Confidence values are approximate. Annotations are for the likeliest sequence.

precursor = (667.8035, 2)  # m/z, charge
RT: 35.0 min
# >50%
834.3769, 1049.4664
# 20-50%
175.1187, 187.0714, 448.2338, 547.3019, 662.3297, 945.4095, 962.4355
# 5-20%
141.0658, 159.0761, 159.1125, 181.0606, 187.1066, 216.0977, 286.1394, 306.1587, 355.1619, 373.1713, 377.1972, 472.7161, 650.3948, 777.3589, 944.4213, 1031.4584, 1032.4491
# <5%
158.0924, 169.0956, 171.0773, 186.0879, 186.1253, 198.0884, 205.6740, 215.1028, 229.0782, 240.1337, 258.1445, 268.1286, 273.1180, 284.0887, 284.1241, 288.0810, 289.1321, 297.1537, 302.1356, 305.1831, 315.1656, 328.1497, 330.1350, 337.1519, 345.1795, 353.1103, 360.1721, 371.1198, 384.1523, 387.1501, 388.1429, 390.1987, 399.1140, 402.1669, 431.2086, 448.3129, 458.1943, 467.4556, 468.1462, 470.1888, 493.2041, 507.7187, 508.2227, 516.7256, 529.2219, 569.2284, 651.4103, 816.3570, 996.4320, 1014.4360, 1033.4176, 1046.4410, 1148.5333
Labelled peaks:
- y1 +R, 175.1187
- y2 +M, 306.1587
- y3 +A, 377.1972
- y4 +A, 448.2338
- y5 +V, 547.3019
- y6 +D, 662.3297
- y7 +D, 777.3589
- y8 +G, 834.3769
- y9 +Q, 962.4355
- y10 +S, 1049.4664
- y11 +V, 1148.5333
- b2 +AD, 187.0714
- b3 +V, 286.1394
- b4 +S, 373.1713
- y1-NH3, 158.0924
- y2-NH3, 289.1321
- y3-NH3, 360.1721
- y4-NH3, 431.2086
- y9-H2O, 944.4213
- y9-NH3, 945.4095
- y9-H2O^2, 472.7161
- y10-H2O, 1031.4584
- y10-NH3, 1032.4491
- y10-NH3^2, 516.7256
- b3-H2O, 268.1286
- b4-H2O, 355.1619
- a2, 159.0761
- a3, 258.1445
- a4, 345.1795
- internal VS-CO, 159.1125
- internal VS-H2O, 169.0956
- internal QG, 186.0879
- internal VS, 187.1066
- internal SQ-H2O, 198.0884
- internal DV, 215.1028
- internal SQ, 216.0977
- internal SQG, 273.1180
- internal DVS-H2O, 284.1241
- internal GDD, 288.0810
- internal VSQ-H2O, 297.1537
- internal DVS, 302.1356
- internal VSQ, 315.1656
- internal GDDV, 387.1501
- internal SQGD, 388.1429
Leading candidate: ADVSQGDDVAAMR, 99%
PTMs: none; Theoretical neutral mass: 1333.5932 Da; Precursor error: -0.6 ppm; Explained intensity: 86%; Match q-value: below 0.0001; Measured neutral mass: 1333.592 Da

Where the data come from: Biological source: Cupriavidus metallidurans CH34. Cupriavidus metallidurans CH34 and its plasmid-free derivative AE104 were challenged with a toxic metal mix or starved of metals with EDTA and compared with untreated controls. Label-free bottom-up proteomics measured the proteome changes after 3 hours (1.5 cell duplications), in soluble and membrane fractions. Conditions of this sample: medium: Tris-buffered mineral salt medium with sodium gluconate. The peptides come from proteins digested with trypsin. Fragmentation by HCD; spectra measured on Orbitrap Exploris 480.